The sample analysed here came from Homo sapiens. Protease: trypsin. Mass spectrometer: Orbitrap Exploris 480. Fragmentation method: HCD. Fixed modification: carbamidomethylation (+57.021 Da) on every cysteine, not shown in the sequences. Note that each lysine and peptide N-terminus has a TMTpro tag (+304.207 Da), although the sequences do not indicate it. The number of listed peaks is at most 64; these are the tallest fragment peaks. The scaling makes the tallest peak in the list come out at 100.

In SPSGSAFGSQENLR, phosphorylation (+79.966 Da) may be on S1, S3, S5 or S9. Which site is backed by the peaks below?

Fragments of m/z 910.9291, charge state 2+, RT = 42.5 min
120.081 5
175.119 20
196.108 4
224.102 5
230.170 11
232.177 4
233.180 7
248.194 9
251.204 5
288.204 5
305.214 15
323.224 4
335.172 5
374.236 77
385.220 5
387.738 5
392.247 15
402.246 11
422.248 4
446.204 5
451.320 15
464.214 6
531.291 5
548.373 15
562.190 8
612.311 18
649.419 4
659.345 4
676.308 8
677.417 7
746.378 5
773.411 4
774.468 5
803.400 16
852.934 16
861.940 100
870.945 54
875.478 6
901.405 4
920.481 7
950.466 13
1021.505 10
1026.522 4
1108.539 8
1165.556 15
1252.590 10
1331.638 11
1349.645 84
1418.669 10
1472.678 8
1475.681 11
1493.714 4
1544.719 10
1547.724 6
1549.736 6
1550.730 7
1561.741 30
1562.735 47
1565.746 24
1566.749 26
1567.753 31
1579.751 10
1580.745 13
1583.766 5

The ions y12 at 1252.590 and y13 at 1349.645 fit S1 and not S3. Modification at S1 explains y11 at 1165.556, y12 at 1252.590 and y13 at 1349.645; modification at S5 does not. Take y7 at 803.400, y11 at 1165.556 and y13 at 1349.645: this evidence fits S1 and not S9. The site is S1, that is, S[+79.9663]PSGSAFGSQENLR.

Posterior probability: 0.99
Annotation: Imm-F (120.08), y1 (175.12), y2 (288.20), intact tag (305.21), y3-17 (385.22), y3 (402.25), y4 (531.29), y5 (659.35), y6 (746.38), b6-98 (773.41), y7 (803.40), precursor-98(2+) (861.94), b7-98 (920.48), y8 (950.47), y9 (1021.51), y10 (1108.54), y11 (1165.56), y12 (1252.59), y13-18 (1331.64), y13 (1349.65)